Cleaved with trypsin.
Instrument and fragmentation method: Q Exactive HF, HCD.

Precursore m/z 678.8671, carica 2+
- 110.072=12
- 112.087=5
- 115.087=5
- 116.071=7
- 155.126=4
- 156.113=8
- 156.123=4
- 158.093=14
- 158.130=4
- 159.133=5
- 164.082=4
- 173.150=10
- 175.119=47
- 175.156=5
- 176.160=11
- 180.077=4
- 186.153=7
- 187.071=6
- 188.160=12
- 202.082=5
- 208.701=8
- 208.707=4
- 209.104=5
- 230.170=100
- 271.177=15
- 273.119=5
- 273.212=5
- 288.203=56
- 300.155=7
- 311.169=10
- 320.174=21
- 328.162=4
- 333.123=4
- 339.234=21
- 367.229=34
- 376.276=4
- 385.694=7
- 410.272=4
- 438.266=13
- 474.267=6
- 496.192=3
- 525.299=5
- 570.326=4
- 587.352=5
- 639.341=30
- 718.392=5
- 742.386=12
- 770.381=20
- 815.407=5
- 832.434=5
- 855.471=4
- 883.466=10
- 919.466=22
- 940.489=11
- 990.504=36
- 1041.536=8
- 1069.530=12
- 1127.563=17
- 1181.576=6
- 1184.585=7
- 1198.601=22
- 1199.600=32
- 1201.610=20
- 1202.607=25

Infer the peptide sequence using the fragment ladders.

Precursor m/z = 678.8671, charge = 2+, neutral mass = 1355.720 Da.

Stepping through the y ions from the C-terminus, beginning from water plus a proton (19.018):
y1 175.119: +156.101 = R
y2 288.203: +113.084 = L/I
y(n) 474.267: +186.064 = maybe W, or A + D, or E + G; order not shown
y(n) 587.352: +113.085 = L/I
y(n) 718.392: +131.040 = M
y(n) 832.434: +114.042 = N
y(n) 919.466: +87.032 = S
y(n) 990.504: +71.038 = A
Intact peptide (MH+) less the final y ion: 366.22 = H with the terminal +229.16

For the b series, read from the N-terminus and start from a proton (1.007):
b1 367.229: +366.222 = H with the terminal +229.16
b2 438.266: +71.037 = A
b3 525.299: +87.033 = S
b4 639.341: +114.042 = N
b5 770.381: +131.040 = M
b6 883.466: +113.085 = L/I
b7 940.489: +57.023 = G
b8 1069.530: +129.041 = E
The gap from the last b ion to the whole peptide (MH+, less water) is 269.19, which corresponds to maybe L/I + R; order not shown

(tmt)-HASNMLGELR, calculated mass 1355.718 Da, is the peptide that was matched. The steps do not tell L from I, so the letters chosen there are not shown by the ladders.

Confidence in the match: 99%
Labelled peaks: 110.07 -> Imm-H | 112.09 -> Imm-R-NH3 | 158.09 -> y_1-NH3 | 175.12 -> y_1 | 187.07 -> GE internal | 202.08 -> SN internal | 230.17 -> cleaved tag | 271.18 -> y_2-NH3 | 273.12 -> ASN internal | 288.20 -> y_2 | 300.16 -> LGE internal | 333.12 -> SNM internal | 339.23 -> a_1 | 367.23 -> b_1 | 385.69 -> b_5++ | 410.27 -> a_2 | 438.27 -> b_2 | 474.27 -> y_4 | 525.30 -> b_3 | 570.33 -> y_5-NH3 | 587.35 -> y_5 | 639.34 -> b_4 | 718.39 -> y_6 | 742.39 -> a_5 | 770.38 -> b_5 | 815.41 -> y_7-NH3 | 832.43 -> y_7 | 855.47 -> a_6 | 883.47 -> b_6 | 919.47 -> y_8 | 940.49 -> b_7 | 990.50 -> y_9 | 1041.54 -> a_8 | 1069.53 -> b_8